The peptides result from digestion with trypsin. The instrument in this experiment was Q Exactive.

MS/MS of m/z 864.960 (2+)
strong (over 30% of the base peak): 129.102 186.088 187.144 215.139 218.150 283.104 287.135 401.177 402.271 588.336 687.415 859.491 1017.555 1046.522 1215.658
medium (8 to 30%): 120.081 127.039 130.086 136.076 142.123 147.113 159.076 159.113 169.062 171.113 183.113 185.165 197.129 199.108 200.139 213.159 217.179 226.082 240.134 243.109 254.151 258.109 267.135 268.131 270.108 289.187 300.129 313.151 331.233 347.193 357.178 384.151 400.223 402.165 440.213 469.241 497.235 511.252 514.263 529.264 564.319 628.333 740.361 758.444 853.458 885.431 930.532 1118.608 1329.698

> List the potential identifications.
ITGQNPTSATAVGEAIAK
Est. probability: 99%

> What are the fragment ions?
ion	m/z
y(1) +K	147.113
y(2) +A	218.150
y(3) +I	331.233
y(4) +A	402.271
y(6) +GE	588.336
y(8) +AV	758.444
y(9) +T	859.491
y(10) +A	930.532
y(11) +S	1017.555
y(12) +T	1118.608
y(13) +P	1215.658
y(14) +N	1329.698
b(2) +IT	215.139
b(4) +GQ	400.223
b(5) +N	514.263
y(1)-H2O	129.102
y(1)-NH3	130.086
y(2)-H2O	200.139
b(2)-H2O	197.129
b(3)-H2O	254.151
b(5)-NH3	497.235
a(2)	187.144
internal TG	159.076
internal AV	171.113
internal GQ	186.088
internal PT	199.108
internal QN	243.109
internal GEA	258.109
internal TGQ	287.135
internal GQN	300.129
internal NPT	313.151
internal PTSA	357.178
internal TGQN	401.177
internal PTSATA	529.264

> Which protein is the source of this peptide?
D-lactate dehydratase (AA0117_g10243, A0A177DJG2, Alternaria alternata), residues 208 to 225.

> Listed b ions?
b2, b4 and b5.

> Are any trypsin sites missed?
Zero missed sites.